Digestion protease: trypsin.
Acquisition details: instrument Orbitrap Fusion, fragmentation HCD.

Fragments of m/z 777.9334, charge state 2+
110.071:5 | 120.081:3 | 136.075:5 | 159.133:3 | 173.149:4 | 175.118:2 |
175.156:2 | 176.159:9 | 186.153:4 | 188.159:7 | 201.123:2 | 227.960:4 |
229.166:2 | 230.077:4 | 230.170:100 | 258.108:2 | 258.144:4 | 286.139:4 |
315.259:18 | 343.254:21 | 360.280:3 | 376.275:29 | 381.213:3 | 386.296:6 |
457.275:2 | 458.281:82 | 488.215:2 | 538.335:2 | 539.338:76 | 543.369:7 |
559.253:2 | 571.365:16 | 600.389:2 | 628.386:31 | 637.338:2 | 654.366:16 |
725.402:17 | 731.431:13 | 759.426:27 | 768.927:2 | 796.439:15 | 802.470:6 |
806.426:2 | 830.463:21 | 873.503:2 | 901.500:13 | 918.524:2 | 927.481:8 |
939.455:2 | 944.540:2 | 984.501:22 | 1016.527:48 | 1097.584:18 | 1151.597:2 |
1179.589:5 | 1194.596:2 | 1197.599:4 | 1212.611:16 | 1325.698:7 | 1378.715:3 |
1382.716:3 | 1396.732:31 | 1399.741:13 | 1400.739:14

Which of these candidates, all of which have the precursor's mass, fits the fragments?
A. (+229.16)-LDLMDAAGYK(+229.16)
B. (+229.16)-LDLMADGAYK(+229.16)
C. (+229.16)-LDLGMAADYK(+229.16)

C = (+229.16)-LDLGMAADYK(+229.16). How many b and y ions match? 10 for A, 10 for B and 18 for C.

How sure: 0.99
Assigned peaks:
136.075,imm. Y
230.170,tag ion
258.108,int(AAD)
286.139,int(DLG)
315.259,a1
343.254,b1
376.275,y1
458.281,b2
539.338,y2
543.369,a3
571.365,b3
600.389,a4
628.386,b4
637.338,y3-NH3
654.366,y3
725.402,y4
731.431,a5
759.426,b5
768.927,precursor-H2O++
796.439,y5
802.470,a6
830.463,b6
873.503,a7
901.500,b7
927.481,y6
984.501,y7
1016.527,b8
1097.584,y8
1151.597,a9
1179.589,b9
1194.596,y9-H2O
1212.611,y9